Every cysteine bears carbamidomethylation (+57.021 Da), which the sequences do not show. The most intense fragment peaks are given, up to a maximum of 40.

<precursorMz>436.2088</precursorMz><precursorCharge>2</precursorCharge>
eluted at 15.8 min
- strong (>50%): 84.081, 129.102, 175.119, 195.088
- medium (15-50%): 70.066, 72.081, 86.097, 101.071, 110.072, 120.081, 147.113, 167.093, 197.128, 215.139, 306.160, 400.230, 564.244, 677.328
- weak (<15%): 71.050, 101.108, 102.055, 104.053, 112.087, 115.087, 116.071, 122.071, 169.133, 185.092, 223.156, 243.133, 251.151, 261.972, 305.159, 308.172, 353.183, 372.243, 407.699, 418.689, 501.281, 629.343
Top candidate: GHLEEMR (fairly confident, 95%)
Modified residues: none; Chemical formula: C35H58N12O12S; Error: +1.4 ppm; Share of listed intensity explained: 52%; Neutral mass: 870.403 Da; Order taken from the database: none
Fragment assignments:
195.088: b2
175.119: y1
167.093: a2
677.328: y5
306.160: y2
110.072: imm H
86.097: imm L/I
564.244: y4
215.139: LE-CO internal
112.087: imm R-NH3
308.172: b3
407.699: y6++
243.133: LE internal
102.055: imm E
223.156: HL-CO internal
104.053: imm M
251.151: HL internal

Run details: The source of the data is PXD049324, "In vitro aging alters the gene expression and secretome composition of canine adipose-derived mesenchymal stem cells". The sample derives from Canis lupus familiaris. The proteins were cleaved with trypsin. MS/MS acquired on Q Exactive Plus.